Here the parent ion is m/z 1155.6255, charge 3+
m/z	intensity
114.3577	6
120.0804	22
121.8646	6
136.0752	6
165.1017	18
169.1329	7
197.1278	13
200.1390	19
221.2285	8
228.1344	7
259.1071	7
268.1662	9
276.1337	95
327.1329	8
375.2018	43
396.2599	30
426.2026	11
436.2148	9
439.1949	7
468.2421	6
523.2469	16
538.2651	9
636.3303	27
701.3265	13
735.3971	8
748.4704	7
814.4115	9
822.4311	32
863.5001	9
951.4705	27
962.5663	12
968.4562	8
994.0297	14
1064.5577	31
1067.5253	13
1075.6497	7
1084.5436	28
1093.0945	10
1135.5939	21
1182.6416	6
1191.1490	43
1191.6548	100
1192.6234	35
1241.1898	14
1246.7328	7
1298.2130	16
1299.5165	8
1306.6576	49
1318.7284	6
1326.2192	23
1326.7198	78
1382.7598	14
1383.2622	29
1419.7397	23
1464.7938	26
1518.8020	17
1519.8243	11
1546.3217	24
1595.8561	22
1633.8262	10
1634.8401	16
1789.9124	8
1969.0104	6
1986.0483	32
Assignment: FQVYYLGNVPVAKPVGVDVINGALESVLSSSSR - 90%
Formula: C157H250N40O48
Calculated mass: 3463.8351 Da
Precursor error: +5.6 ppm
Share of listed intensity explained: 76%
Backbone bonds with an ion: 22 of 32
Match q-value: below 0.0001
Protein: Amyloid beta precursor protein binding family B member 1 (APBB1, O00213)
Species: Homo sapiens
Observed mass: 3463.855 Da
Order taken from the database: F1-Q2, G7-V9, P10-V11, A12-K13, P14-V15, G16-V17, S30-R33
Ions assigned: 436.2148 (y4), 523.2469 (y5), 636.3303 (y6), 735.3971 (y7), 822.4311 (y8), 951.4705 (y9), 1064.5577 (y10), 1135.5939 (y11), 1192.6234 (y12), 1306.6576 (y13), 1419.7397 (y14), 1518.8020 (y15), 1633.8262 (y16), 1789.9124 (y18), 1986.0483 (y20), 1093.0945 (y22 2+), 1191.1490 (y24 2+), 1326.2192 (y27 2+), 1382.7598 (y28 2+), 276.1337 (b2), 375.2018 (b3), 538.2651 (b4), 701.3265 (b5), 814.4115 (b6), 1084.5436 (b9), 1969.0104 (y20-NH3), 1182.6416 (y24-NH3 2+), 259.1071 (b2-NH3), 968.4562 (b8-NH3), 1067.5253 (b9-NH3), 169.1329 (int(VP-CO)), 197.1278 (int(VP)), 200.1390 (int(AK)), 228.1344 (int(QV)), 268.1662 (int(PVA)), 327.1329 (int(YY)), 396.2599 (int(PVAK)), 426.2026 (int(VYY)), 468.2421 (int(PVGVD)), 120.0804 (immonium F), 136.0752 (immonium Y), 1191.6548 (y24 2+ iso1), 1383.2622 (y28 2+ iso1), 1634.8401 (y16 iso1)

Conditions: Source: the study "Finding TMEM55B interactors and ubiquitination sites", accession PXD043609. The sample under study is from Homo sapiens. Protease: trypsin. Instrument: Orbitrap Fusion Lumos, HCD.